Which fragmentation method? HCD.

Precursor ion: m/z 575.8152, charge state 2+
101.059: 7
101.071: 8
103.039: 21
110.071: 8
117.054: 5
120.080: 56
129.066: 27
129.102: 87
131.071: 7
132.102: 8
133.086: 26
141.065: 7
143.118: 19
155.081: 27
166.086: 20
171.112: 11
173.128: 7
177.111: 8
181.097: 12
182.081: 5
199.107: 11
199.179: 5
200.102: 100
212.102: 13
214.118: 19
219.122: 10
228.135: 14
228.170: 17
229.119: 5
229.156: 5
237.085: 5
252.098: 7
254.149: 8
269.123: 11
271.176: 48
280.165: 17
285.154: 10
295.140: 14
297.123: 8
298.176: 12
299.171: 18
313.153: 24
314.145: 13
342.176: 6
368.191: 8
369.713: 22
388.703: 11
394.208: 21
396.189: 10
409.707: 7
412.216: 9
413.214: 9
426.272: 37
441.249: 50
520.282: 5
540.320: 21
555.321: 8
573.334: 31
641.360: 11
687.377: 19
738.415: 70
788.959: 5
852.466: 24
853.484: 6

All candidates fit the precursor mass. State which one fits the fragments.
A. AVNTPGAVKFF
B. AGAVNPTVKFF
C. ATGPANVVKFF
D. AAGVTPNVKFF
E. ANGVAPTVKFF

Candidate B. Number of matched b and y ions: 6 for A, 12 for B, 4 for C, 7 for D and 9 for E.

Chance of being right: 99%
What each peak is:
200.102	b3
738.415	y6
120.080	immonium F
441.249	y3
271.176	a4
426.272	int PTVK
129.066	b2
852.466	y7
313.153	y2
369.713	y6++
540.320	y4
166.086	y1
143.118	int AV-CO
214.118	int VN
299.171	b4
228.170	int VK
280.165	int PTV-H2O
228.135	int GAV
212.102	int NP
181.097	int PT-H2O
298.176	int PTV
641.360	y5
199.107	int PT
171.112	int AV
396.189	b5-NH3
285.154	int AVN
412.216	int VNPT
413.214	b5
101.071	a2
342.176	int GAVN